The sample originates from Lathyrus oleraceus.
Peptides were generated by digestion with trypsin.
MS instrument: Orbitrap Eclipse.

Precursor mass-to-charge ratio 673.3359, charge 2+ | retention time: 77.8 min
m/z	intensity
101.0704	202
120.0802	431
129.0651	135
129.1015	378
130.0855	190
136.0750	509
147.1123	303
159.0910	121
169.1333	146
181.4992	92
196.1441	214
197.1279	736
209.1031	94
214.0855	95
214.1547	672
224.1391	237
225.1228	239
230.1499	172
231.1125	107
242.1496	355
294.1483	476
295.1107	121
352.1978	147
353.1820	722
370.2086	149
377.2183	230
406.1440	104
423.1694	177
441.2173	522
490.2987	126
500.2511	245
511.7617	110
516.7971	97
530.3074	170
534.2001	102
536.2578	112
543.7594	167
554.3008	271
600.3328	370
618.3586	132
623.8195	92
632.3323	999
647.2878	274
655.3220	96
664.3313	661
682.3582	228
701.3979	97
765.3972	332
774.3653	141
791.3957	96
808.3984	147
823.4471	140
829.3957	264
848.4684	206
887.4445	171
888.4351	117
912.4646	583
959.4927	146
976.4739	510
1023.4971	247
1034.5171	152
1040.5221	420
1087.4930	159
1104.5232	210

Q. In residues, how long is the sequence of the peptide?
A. Number of residues: 10.

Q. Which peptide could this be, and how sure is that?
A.
#1 QLQFM(+15.99)QLFM(+15.99)K, 99%

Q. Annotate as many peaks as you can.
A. 353.18 is b3-NH3; 214.15 is a2; 664.33 is p-H2O^2; 912.46 is y7-CH4SO; 441.22 is y3; 294.15 is y2; 120.08 is immonium F; 1040.52 is y8-CH4SO; 129.10 is y1-H2O; 242.15 is b2; 765.40 is y6-CH4SO; 147.11 is y1; 647.29 is b5-NH3; 554.30 is y4; 829.40 is y6; 500.25 is b4-NH3; 225.12 is b2-NH3; 224.14 is b2-H2O; 377.22 is y3-CH4SO; 682.36 is y5; 1104.52 is y8; 101.07 is a1; 130.09 is y1-NH3; 423.17 is int(QFM(+15.99)); 230.15 is y2-CH4SO; 887.44 is b7-H2O; 1087.49 is y8-NH3; 1034.52 is b8-H2O; 370.21 is b3; 352.20 is b3-H2O; 774.37 is b6-H2O; 618.36 is y5-CH4SO; 490.30 is y4-CH4SO; 295.11 is int(FM(+15.99)); 888.44 is b7-NH3; 536.26 is int(LQFM(+15.99))

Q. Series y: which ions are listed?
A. y1, y2, y3, y4, y5, y6 and y8.

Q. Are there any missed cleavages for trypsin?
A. None present.

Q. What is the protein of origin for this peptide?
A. Protein TRIGALACTOSYLDIACYLGLYCEROL 4, chloroplastic (KIW84_014172, A0A9D5BMH1, Pisum sativum), residues 51 to 60.

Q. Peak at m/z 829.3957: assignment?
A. Peak m/z 829.3957 -> y6: the last 6 residues (MQLFMK), charge 1+.